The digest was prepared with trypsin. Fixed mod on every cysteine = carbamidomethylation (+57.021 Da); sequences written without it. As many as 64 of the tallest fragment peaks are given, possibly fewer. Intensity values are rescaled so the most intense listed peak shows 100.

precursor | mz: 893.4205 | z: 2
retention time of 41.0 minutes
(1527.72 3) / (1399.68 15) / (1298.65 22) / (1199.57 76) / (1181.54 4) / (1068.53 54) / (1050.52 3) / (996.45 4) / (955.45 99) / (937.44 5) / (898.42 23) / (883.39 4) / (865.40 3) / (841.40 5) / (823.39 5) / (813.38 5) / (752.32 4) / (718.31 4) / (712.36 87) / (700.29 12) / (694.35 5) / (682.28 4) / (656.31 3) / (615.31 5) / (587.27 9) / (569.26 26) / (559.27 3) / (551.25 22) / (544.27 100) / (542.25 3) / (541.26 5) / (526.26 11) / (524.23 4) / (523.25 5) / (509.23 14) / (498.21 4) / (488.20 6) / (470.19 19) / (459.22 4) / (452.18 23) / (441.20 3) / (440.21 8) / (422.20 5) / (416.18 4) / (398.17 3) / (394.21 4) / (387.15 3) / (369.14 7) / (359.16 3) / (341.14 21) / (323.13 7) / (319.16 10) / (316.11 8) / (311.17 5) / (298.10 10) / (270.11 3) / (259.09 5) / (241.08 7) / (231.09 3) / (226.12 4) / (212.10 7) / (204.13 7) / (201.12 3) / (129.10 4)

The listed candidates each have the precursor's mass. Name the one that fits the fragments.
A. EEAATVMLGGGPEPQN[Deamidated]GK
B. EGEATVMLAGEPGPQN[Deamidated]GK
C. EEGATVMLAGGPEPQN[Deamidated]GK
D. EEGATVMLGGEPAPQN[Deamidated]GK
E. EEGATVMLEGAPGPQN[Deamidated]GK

The peptide is EEGATVMLGGEPAPQN[Deamidated]GK (D).

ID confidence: almost certain
Explained peaks: 204.13 (y2), 319.16 (y3), 544.27 (y5), 615.31 (y6), 712.36 (y7), 841.40 (y8), 898.42 (y9), 955.45 (y10), 1068.53 (y11), 1199.57 (y12), 1298.65 (y13), 1399.68 (y14), 259.09 (b2), 316.11 (b3), 387.15 (b4), 488.20 (b5), 587.27 (b6), 718.31 (b7), 129.10 (y1-H2O), 823.39 (y8-H2O), 441.20 (y9-NH3++), 937.44 (y10-H2O), 1050.52 (y11-H2O), 526.26 (y11-NH3++), 241.08 (b2-H2O), 298.10 (b3-H2O), 369.14 (b4-H2O), 470.19 (b5-H2O), 569.26 (b6-H2O), 700.29 (b7-H2O), 813.38 (b8-H2O), 231.09 (a2), 359.16 (a4), 559.27 (a6), 201.12 (int. TV), 226.12 (int. PQ), 341.14 (int. PQN[Deamidated]), 394.21 (int. PAPQ), 398.17 (int. PQN[Deamidated]G), 509.23 (int. PAPQN[Deamidated])